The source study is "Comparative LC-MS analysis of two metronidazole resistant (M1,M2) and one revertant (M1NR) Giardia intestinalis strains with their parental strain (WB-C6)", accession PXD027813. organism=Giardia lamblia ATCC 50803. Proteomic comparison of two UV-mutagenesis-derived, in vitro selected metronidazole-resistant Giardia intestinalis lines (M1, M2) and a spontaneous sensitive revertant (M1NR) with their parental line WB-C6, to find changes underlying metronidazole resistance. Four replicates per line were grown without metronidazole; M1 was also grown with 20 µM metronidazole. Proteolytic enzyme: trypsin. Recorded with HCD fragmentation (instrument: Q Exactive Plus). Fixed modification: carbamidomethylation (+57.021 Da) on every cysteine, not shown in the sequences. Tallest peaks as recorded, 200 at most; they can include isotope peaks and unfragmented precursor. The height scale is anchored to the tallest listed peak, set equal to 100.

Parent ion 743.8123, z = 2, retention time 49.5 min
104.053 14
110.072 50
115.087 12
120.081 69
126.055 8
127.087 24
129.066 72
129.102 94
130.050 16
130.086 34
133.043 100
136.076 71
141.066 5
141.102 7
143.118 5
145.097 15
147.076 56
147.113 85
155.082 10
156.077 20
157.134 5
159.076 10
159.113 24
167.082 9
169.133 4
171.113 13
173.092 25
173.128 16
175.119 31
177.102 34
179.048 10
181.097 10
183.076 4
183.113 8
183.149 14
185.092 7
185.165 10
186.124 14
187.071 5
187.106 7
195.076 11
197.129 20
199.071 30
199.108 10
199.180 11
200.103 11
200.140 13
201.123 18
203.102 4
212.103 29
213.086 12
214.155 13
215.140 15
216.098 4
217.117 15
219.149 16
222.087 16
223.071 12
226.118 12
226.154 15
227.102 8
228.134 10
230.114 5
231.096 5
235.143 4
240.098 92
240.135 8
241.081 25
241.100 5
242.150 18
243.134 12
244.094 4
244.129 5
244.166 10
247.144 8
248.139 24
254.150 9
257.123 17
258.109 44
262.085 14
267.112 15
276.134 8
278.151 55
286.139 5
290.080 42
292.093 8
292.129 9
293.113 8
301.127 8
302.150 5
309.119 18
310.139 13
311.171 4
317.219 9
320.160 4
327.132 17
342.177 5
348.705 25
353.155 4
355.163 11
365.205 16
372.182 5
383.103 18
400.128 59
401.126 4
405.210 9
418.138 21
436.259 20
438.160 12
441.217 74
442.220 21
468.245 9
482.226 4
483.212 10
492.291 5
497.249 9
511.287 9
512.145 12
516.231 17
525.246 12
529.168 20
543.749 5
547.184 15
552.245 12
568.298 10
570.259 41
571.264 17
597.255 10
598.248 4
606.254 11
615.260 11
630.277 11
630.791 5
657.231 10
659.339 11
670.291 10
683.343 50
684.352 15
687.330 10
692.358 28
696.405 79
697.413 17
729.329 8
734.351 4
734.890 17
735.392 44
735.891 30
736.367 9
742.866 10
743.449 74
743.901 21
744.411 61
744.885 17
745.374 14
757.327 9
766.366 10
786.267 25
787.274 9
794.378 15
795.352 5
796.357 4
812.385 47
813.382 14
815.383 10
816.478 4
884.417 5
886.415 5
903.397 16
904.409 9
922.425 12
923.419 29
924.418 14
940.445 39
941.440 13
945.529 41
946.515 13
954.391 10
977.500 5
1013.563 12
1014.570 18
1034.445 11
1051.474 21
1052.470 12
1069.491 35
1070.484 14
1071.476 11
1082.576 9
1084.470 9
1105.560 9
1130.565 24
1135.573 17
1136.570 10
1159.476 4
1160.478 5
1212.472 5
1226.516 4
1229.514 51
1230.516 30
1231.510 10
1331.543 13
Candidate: EQCEQELEYMK (secure, 99%)
Share of listed intensity explained: 38%
Backbone bonds with an ion: 9 of 10
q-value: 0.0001
Peak labels:
mz,ion
104.053,immonium M
129.102,y1-H2O
130.086,y1-NH3
133.043,immonium C(cam)
136.076,immonium Y
147.113,y1
230.114,a2
240.098,b2-H2O
241.081,b2-NH3
241.100,b2-H2O iso1
258.109,b2
278.151,y2
342.177,y5++
400.128,b3-H2O
418.138,b3
441.217,y3
442.220,y3 iso1
529.168,b4-H2O
547.184,b4
552.245,y4-H2O
570.259,y4
571.264,y4 iso1
606.254,y9-H2O++
615.260,y9++
657.231,b5-H2O
670.291,y10-H2O++
683.343,y5
684.352,y5 iso1
786.267,b6-H2O
787.274,b6-H2O iso1
794.378,y6-H2O
795.352,y6-NH3
796.357,y6-NH3 iso1
812.385,y6
813.382,y6 iso1
922.425,y7-H2O
923.419,y7-NH3
924.418,y7-NH3 iso1
940.445,y7
1051.474,y8-H2O
1052.470,y8-H2O iso1
1069.491,y8
1229.514,y9
1230.516,y9 iso1
1231.510,y9 iso2